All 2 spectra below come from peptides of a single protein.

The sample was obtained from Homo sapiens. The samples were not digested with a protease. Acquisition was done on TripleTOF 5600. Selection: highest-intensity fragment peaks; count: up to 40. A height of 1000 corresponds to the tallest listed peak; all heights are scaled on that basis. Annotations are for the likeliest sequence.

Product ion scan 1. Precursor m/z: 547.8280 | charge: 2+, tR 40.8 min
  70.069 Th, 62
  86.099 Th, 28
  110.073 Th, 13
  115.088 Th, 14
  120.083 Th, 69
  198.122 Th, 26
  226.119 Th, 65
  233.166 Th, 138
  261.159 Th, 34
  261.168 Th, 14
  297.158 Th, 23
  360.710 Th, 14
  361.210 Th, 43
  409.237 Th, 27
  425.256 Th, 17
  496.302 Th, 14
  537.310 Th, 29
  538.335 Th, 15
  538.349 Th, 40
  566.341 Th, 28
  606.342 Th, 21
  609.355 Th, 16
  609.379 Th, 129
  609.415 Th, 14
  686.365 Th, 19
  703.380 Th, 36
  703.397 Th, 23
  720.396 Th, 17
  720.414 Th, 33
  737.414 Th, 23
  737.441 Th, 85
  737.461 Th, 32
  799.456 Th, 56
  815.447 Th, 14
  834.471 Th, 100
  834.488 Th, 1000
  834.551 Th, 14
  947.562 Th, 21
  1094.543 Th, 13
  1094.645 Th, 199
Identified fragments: [(86.099, "imm(L/I)"), (110.073, "imm(H)"), (120.083, "imm(F)"), (198.122, "int. PQ-CO"), (226.119, "int. PQ"), (233.166, "a2"), (261.159, "b2"), (360.710, "y6-NH3²⁺"), (409.237, "y7-NH3²⁺"), (425.256, "y3"), (538.349, "y4"), (566.341, "int. PQAIR"), (609.379, "y5"), (703.397, "int. PQAIRH"), (720.414, "y6-NH3"), (737.441, "y6"), (834.488, "y7"), (947.562, "y8"), (1094.645, "parent")]
Suggested sequence: FLPQAIRHL (confidence 0.99)

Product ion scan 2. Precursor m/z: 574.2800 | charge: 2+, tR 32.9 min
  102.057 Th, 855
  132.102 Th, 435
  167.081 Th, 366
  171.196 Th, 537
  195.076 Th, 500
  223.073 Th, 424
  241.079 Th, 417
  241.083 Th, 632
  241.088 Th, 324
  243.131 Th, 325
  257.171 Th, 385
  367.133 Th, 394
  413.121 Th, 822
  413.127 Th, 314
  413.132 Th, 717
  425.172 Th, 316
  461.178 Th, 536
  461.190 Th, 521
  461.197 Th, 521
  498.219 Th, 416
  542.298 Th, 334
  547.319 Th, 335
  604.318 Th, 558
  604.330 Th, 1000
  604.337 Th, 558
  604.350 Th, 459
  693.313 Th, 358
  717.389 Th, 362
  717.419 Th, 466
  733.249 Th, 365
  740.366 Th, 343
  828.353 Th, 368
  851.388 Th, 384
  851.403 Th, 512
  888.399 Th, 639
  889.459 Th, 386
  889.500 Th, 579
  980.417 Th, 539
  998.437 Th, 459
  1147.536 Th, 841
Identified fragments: [(132.102, "y1"), (241.083, "b2-H2O"), (243.131, "y2-H2O"), (413.132, "b4-H2O"), (547.319, "y5"), (604.330, "y6"), (717.419, "y7"), (889.459, "y9"), (998.437, "b10-H2O")]
Suggested sequence: EEGDLGKASEL (confidence 0.99)

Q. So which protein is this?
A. Speckle targeted PIP5K1A-regulated poly(A) polymerase (TUT1, Q9H6E5).

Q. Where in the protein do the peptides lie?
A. EEGDLGKASEL (316-326), FLPQAIRHL (865-873).

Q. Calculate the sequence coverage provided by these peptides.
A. Of 874 residues, they cover 20 (2%).